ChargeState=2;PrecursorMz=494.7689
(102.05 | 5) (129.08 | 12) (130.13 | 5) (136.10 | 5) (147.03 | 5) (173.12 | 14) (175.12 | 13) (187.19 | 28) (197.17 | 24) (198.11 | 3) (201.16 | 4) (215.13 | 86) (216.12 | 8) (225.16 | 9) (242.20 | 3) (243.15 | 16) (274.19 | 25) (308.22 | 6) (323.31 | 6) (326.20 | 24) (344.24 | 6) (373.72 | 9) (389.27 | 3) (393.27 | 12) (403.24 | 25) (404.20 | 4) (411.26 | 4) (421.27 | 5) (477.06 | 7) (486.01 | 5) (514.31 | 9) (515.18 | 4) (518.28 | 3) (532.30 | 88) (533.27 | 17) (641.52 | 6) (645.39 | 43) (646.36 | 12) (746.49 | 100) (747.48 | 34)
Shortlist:
  EITLEEVR [high]
Theoretical neutral mass: 987.5237 Da
Error: -0.4 ppm
Bond coverage: 6 of 7
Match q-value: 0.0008
Residues the ladder does not order: E1-I2
Assignments: y1 +R = 175.12, y2 +V = 274.19, y3 +E = 403.24, y4 +E = 532.30, y5 +L = 645.39, y5²⁺ = 323.31, y6 +T = 746.49, y6²⁺ = 373.72, b2 +EI = 243.15, b3 +T = 344.24, y4-H2O = 514.31, y7-H2O²⁺ = 421.27, b2-H2O = 225.16, b3-H2O = 326.20, a1 = 102.05, a2 = 215.13, parent-H2O²⁺ = 486.01, y3 iso1 = 404.20, y4 iso1 = 533.27, y5 iso1 = 646.36, y6 iso1 = 747.48

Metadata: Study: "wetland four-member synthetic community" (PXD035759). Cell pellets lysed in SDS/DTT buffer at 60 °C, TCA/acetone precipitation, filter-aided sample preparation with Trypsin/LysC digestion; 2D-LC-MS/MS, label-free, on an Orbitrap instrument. Experimental condition: organism: Ruminiclostridium cellulolyticum + Desulfovibrio vulgaris + Methanospirillum hungatei + Methanosaeta concilii; strain: H10 + Hildenborough + JF-1 + GP6; material: cells (quad-culture cell pellet); medium: modified VM medium with 10 g/L cellulose. Enzyme used for proteolysis: trypsin. Acquisition details: instrument LTQ Orbitrap Elite, fragmentation HCD. Fragments were measured at unit resolution, so match them within 0.5 m/z.